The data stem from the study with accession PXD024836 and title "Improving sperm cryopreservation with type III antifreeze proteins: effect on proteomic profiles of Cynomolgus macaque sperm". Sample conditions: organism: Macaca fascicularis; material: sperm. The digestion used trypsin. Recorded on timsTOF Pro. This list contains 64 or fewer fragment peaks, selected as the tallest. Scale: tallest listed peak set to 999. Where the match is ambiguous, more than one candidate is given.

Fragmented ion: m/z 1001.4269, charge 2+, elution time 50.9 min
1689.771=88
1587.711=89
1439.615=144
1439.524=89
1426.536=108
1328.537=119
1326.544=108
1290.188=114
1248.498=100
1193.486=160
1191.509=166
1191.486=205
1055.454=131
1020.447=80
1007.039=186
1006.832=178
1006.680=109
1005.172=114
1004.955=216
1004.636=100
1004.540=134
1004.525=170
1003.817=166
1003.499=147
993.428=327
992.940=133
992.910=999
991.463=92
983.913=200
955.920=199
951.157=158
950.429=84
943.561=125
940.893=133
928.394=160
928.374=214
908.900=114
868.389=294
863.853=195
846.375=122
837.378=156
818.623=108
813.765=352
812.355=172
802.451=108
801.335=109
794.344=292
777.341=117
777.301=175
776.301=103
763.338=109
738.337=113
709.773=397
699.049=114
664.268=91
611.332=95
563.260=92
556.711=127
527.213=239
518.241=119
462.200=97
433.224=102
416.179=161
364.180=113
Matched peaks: 868.389 -> y7, 1191.509 -> y10 +HAD, 1439.615 -> y12 +TF, 908.900 -> y15^2 +ETF, 416.179 -> b4, 863.853 -> b15^2, 928.394 -> b16^2 +E, 794.344 -> b7-NH3, 1248.498 -> b11-NH3, 992.910 -> parent-NH3^2, 462.200 -> int(C(cam)TLS)
Best hit: NAETFTFHADMC(cam)TLSEK, fair